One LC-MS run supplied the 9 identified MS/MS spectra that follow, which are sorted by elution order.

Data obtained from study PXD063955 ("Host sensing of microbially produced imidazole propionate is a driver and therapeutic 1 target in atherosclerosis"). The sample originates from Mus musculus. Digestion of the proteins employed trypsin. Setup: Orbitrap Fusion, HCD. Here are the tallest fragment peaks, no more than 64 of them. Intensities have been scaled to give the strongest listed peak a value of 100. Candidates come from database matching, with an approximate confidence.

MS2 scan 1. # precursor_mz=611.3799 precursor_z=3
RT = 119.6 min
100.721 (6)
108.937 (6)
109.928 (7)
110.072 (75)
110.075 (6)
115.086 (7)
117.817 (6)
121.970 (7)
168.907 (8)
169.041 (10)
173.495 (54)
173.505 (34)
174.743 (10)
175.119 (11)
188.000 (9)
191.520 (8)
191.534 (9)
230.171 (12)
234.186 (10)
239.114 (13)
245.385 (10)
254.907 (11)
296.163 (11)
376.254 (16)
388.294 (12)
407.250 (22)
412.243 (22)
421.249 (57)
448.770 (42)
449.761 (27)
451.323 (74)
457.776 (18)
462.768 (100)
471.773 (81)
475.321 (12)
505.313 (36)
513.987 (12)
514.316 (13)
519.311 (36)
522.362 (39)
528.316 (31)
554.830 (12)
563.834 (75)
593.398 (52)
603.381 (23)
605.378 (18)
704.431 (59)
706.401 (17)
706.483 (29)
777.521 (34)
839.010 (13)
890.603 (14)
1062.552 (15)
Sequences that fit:
1. [TMTpro]-AVAGTHTLALAAK[TMTpro] [very strong]
Formula: C70[13C]14H144N18[15N]4O22; Calculated monoisotopic mass: 1831.1177 Da
What each peak is: y1 = 451.323, y2 = 522.362, y3 = 593.398, y4 = 706.483, y5 = 777.521, y6 = 890.603, b1 = 376.254, b2 = 475.321, b4 = 603.381, b5 = 704.431, b6^2 = 421.249, b7^2 = 471.773, b8^2 = 528.316, b9^2 = 563.834, b6-H2O^2 = 412.243, b7-H2O^2 = 462.768, b8-H2O^2 = 519.311, b9-H2O^2 = 554.830, prec-H2O^3 = 605.378, int. TH = 239.114, imm H = 110.072

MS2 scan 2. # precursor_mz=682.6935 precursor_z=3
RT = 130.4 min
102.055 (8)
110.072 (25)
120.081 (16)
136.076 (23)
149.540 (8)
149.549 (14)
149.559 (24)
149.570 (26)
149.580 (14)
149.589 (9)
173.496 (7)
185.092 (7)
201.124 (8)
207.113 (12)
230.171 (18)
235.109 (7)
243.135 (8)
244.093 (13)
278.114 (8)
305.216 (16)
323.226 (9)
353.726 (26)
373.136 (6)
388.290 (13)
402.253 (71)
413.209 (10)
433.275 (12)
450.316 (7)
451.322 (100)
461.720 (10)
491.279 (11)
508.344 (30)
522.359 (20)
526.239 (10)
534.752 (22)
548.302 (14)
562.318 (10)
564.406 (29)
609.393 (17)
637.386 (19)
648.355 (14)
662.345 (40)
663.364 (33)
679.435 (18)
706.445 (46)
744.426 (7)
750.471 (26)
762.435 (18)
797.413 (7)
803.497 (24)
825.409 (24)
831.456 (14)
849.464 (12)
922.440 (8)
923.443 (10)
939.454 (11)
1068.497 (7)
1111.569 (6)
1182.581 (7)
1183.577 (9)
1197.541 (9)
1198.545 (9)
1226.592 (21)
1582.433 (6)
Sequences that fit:
1. [TMTpro]-QDNYNEEVADLK[TMTpro] [very strong]
Formula: C76[13C]14H142N18[15N]4O31; Calculated monoisotopic mass: 2045.0562 Da
What each peak is: y1 = 451.322, y2 = 564.406, y3 = 679.435, y4 = 750.471, b1 = 433.275, b2 = 548.302, b3 = 662.345, b4 = 825.409, b5 = 939.454, b6 = 1068.497, b7 = 1197.541, a4 = 797.413, int. NEE = 373.136, imm E = 102.055, imm Y = 136.076, tag ion = 305.216, b7 M+1 = 1198.545

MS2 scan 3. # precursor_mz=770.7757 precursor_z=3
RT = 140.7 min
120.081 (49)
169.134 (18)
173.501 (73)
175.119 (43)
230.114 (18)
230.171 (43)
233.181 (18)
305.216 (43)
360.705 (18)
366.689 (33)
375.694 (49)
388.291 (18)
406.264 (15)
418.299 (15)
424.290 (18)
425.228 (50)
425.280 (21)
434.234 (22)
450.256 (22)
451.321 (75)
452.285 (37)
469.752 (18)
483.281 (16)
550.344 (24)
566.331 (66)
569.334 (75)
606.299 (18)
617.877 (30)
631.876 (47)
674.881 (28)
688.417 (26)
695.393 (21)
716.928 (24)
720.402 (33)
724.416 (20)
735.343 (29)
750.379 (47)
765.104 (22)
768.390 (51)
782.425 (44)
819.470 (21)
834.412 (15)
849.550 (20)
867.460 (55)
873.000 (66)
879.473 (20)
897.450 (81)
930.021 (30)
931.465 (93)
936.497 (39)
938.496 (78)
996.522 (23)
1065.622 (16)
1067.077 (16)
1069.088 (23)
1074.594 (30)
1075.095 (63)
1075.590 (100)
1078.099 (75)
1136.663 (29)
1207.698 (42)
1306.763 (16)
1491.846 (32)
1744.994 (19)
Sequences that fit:
1. [TMTpro]-FNPGVGQVAATDEIK[TMTpro]R [very strong]
Formula: C90[13C]14H170N24[15N]4O30; Calculated monoisotopic mass: 2309.2989 Da
What each peak is: y1 = 175.119, y4 = 849.550, y4^2 = 425.280, y6 = 1065.622, y7 = 1136.663, y8 = 1207.698, y9 = 1306.763, y11 = 1491.846, y14 = 1744.994, y14^2 = 873.000, y15^2 = 930.021, b1 = 452.285, b2 = 566.331, b4 = 720.402, b5 = 819.470, a1 = 424.290, prec-NH3^3 = 765.104, imm F = 120.081, tag ion = 305.216

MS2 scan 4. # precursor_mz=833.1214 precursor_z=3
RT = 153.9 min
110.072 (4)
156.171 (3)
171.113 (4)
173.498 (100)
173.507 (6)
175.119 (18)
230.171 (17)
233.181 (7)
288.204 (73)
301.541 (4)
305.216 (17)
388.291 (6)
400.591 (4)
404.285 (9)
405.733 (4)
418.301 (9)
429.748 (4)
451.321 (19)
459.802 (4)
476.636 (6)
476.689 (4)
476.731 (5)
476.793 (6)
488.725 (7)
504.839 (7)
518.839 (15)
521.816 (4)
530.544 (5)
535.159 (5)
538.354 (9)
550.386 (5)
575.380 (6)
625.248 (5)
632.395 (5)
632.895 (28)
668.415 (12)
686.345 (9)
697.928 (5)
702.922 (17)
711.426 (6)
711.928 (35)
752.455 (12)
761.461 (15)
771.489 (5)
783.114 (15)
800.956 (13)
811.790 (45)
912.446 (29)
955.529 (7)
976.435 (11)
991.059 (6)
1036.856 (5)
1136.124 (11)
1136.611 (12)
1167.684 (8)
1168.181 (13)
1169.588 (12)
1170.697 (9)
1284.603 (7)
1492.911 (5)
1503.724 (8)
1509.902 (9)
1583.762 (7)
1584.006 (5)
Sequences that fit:
1. [TMTpro]-LK[TMTpro]GEIDASVPEM[Oxidation]EADLR [very strong]
Formula: C95[13C]14H183N23[15N]4O36S; Calculated monoisotopic mass: 2496.3391 Da
What each peak is: y1 = 175.119, y2 = 288.204, y8 = 976.435, y8^2 = 488.725, b1 = 418.301, b4^2 = 518.839, b5^2 = 575.380, b6^2 = 632.895, b7^2 = 668.415, b8^2 = 711.928, b9^2 = 761.461, y6-CH4SO = 686.345, y8-CH4SO = 912.446, y11-CH4SO = 1169.588, y12-CH4SO = 1284.603, y15-CH4SO = 1583.762, b8-H2O^2 = 702.922, b9-H2O^2 = 752.455, prec-CH4SO^3 = 811.790, tag ion = 305.216

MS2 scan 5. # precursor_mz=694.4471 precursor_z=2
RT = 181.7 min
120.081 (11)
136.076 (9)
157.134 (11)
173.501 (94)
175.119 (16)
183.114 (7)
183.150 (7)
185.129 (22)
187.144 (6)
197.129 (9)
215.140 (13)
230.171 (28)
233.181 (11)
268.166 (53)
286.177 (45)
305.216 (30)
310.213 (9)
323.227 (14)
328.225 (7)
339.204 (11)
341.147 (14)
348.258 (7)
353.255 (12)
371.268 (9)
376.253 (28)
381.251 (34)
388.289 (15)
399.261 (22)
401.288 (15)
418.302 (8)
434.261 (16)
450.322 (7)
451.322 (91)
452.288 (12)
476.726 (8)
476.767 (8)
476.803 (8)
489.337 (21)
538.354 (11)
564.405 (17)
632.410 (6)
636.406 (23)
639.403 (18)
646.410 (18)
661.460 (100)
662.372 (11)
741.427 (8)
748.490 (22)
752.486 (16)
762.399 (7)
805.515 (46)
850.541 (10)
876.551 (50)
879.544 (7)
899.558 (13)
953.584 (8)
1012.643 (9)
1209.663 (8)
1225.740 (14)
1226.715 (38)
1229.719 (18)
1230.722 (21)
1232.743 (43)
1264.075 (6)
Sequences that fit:
1. [TMTpro]-ALFLTSK[TMTpro] [very strong]
Formula: C53[13C]14H112N10[15N]4O16; Calculated monoisotopic mass: 1386.8732 Da
What each peak is: y1 = 451.322, y2 = 538.354, y3 = 639.403, y4 = 752.486, y5 = 899.558, y6 = 1012.643, b1 = 376.253, b2 = 489.337, b3 = 636.406, b5 = 850.541, a1 = 348.258, imm F = 120.081, tag ion = 305.216

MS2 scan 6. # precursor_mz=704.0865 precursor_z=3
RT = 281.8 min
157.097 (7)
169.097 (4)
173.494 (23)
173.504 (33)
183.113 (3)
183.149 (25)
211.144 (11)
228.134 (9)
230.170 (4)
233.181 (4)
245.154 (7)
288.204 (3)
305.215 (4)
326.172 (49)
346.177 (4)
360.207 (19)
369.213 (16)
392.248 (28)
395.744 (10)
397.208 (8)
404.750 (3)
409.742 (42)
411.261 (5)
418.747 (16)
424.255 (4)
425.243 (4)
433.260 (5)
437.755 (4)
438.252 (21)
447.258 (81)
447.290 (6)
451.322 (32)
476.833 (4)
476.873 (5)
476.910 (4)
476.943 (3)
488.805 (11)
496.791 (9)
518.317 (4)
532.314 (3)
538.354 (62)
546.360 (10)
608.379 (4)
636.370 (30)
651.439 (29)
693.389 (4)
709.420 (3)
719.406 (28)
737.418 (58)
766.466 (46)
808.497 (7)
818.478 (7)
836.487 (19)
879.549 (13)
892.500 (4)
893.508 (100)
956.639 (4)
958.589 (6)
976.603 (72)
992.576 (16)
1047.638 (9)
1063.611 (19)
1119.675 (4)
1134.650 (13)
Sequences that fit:
1. [TMTpro]-SPFTVGVAAPLDLSK[TMTpro] [very strong]
Formula: C85[13C]14H162N18[15N]4O27; Calculated monoisotopic mass: 2109.2331 Da
What each peak is: y1 = 451.322, y2 = 538.354, y3 = 651.439, y4 = 766.466, y5 = 879.549, y6 = 976.603, y6^2 = 488.805, y7 = 1047.638, b1 = 392.248, b3 = 636.370, b4 = 737.418, b5 = 836.487, b6 = 893.508, b7 = 992.576, b8 = 1063.611, b9 = 1134.650, y6-H2O = 958.589, b4-H2O = 719.406, b5-H2O = 818.478, a3 = 608.379, a4 = 709.420, a5 = 808.497, int. VG = 157.097, int. AP = 169.097, int. PL-CO = 183.149, int. PL = 211.144, int. GVA = 228.134, int. PLD = 326.172, int. PFT = 346.177, int. APLD = 397.208, tag ion = 305.215

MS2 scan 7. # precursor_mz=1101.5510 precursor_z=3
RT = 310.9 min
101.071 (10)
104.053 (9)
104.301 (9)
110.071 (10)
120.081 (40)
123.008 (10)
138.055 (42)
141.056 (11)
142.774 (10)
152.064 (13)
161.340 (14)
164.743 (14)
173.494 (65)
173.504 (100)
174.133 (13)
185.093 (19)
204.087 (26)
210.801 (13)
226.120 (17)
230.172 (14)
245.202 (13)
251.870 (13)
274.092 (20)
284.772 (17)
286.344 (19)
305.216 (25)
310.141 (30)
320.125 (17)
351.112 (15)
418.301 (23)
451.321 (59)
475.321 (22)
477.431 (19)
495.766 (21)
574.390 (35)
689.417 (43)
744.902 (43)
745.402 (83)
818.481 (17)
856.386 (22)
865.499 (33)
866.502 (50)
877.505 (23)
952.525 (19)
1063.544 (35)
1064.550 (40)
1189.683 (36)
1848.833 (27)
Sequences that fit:
1. [TMTpro]-LGVDQMDLFGDMSTPPDLNSPTESK[TMTpro] [strong]
Formula: C130[13C]14H230N30[15N]4O49S2; Calculated monoisotopic mass: 3301.6343 Da
What each peak is: y1 = 451.321, y5 = 865.499, y6 = 952.525, y11^2 = 744.902, b1 = 418.301, b2 = 475.321, b3 = 574.390, b4 = 689.417, b7 = 1063.544, int. PPD = 310.141, int. FGD = 320.125, imm Q = 101.071, imm M = 104.053, imm F = 120.081, tag ion = 305.216, b7 M+1 = 1064.550

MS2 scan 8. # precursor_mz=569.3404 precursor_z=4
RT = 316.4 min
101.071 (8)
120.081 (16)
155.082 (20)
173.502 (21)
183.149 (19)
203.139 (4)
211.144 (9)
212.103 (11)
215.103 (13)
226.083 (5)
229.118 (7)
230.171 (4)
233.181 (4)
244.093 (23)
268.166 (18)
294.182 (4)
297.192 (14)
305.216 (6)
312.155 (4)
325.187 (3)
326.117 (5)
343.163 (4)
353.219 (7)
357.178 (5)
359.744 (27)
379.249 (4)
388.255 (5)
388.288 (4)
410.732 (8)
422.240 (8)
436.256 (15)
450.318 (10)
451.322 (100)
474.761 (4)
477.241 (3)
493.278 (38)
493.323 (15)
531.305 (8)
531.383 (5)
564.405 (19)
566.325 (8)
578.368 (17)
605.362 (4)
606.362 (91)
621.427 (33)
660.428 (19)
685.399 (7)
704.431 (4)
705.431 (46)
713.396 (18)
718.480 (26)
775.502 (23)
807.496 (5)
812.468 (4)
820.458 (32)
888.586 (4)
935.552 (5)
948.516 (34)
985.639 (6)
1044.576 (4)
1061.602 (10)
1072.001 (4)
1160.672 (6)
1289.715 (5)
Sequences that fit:
1. [TMTpro]-MGLVDQLVEPLGPGIK[TMTpro] [very strong]
Formula: C91[13C]14H178N20[15N]4O28S; Calculated monoisotopic mass: 2273.3314 Da
What each peak is: y1 = 451.322, y2 = 564.405, y3 = 621.427, y4 = 718.480, y4^2 = 359.744, y5 = 775.502, y5^2 = 388.255, y6 = 888.586, y7 = 985.639, y7^2 = 493.323, b1 = 436.256, b2 = 493.278, b3 = 606.362, b4 = 705.431, b5 = 820.458, b6 = 948.516, b7 = 1061.602, b8 = 1160.672, b9 = 1289.715, b7-NH3 = 1044.576, a3 = 578.368, int. GP = 155.082, int. PL-CO = 183.149, int. PL = 211.144, int. GPG = 212.103, int. VD = 215.103, int. VE = 229.118, int. DQ = 244.093, int. PLG = 268.166, int. LGPG = 325.187, int. VDQ = 343.163, int. DQL = 357.178, int. PLGPG = 422.240, imm Q = 101.071, tag ion = 305.216

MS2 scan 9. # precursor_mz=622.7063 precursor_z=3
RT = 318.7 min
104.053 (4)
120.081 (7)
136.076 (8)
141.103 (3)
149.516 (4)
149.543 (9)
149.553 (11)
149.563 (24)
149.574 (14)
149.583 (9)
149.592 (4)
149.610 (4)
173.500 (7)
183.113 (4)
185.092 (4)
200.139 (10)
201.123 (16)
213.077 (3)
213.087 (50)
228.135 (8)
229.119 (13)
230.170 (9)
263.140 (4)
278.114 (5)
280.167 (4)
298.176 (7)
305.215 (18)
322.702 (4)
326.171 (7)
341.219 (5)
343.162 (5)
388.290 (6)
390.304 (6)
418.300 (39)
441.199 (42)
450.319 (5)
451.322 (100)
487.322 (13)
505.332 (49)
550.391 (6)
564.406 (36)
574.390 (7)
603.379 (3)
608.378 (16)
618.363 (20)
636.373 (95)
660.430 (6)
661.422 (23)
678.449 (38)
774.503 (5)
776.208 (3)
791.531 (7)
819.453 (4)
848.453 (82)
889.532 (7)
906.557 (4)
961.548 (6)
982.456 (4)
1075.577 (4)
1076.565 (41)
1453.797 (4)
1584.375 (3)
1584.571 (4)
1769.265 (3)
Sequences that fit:
1. [TMTpro]-ISMPDLNLNLK[TMTpro] [very strong]
Formula: C71[13C]14H146N16[15N]4O23S; Calculated monoisotopic mass: 1865.0942 Da
What each peak is: y1 = 451.322, y2 = 564.406, y3 = 678.449, y4 = 791.531, b1 = 418.300, b2 = 505.332, b3 = 636.373, b5 = 848.453, b7 = 1075.577, y3-NH3 = 661.422, y4-NH3 = 774.503, b2-H2O = 487.322, b3-H2O = 618.363, a1 = 390.304, a3 = 608.378, int. PD-CO = 185.092, int. LN-CO = 200.139, int. DL-CO = 201.123, int. PD = 213.087, int. LN = 228.135, int. DL = 229.119, int. PDL = 326.171, int. LNL = 341.219, int. DLN = 343.162, imm M = 104.053, tag ion = 305.215